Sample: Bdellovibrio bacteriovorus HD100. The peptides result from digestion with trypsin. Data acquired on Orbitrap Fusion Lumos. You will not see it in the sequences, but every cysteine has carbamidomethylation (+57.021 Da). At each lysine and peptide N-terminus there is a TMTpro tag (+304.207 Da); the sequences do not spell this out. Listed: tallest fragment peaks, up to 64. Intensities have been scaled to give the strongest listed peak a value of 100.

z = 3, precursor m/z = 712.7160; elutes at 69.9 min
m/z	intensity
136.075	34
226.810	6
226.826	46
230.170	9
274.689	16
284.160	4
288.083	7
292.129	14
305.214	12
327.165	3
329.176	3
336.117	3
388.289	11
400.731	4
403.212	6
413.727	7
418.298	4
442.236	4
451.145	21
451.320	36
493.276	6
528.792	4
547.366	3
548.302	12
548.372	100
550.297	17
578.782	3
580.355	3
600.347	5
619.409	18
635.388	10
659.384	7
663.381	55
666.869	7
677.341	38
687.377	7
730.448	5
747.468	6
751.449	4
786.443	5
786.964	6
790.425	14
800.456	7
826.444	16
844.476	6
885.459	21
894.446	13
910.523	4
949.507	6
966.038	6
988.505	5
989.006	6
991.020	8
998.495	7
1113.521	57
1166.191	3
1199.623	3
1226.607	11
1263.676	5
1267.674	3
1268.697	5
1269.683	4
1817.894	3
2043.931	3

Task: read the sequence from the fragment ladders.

The precursor ion at m/z 712.7160 carries charge 3+, so its neutral mass is 2135.126 Da.

The y ions, taken from the C-terminus, build up from water plus a proton (19.018):
y1 451.320: +432.302 = K(+304.21)
y2 548.372: +97.052 = P
y3 619.409: +71.037 = A
y4 747.468: +128.059 = Q
y5 910.523: +163.055 = Y
What remains between the final y ion and the whole peptide (MH+)? 1225.61 = an open gap

b series (read from the N-terminus; start 1.007, a proton):
b2 493.276: +492.269 = a gap that could be G + M, or S + T, after taking off the terminal +304.21
b3 550.297: +57.021 = G
b4 663.381: +113.084 = L/I
b5 826.444: +163.063 = Y
b7 998.495: +172.051 = a gap that could be D + G
b8 1113.521: +115.026 = D
b9 1226.607: +113.086 = L/I

These singly charged ions give only part of the sequence: {492.269}GLY{172.051}DLYQAPK. Each L may be isoleucine.

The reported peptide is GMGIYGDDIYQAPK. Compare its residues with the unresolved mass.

Gap 492.269 -> [TMTpro]-GM (492.269)
Gap 172.051 -> GD (172.048)
Peptide mass: 2135.122 Da (calculated).

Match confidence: 0.99
Assigned peaks:
451.320	y1 +K
548.372	y2 +P
274.689	y2^2
619.409	y3 +A
747.468	y4 +Q
910.523	y5 +Y
493.276	b2 +GM
550.297	b3 +G
663.381	b4 +I
826.444	b5 +Y
998.495	b7 +GD
1113.521	b8 +D
1226.607	b9 +I
730.448	y4-NH3
635.388	a4
288.083	internal-GDD
292.129	internal-YQ
336.117	internal-YGD
451.145	internal-YGDD
136.075	imm. Y
305.214	cleaved tag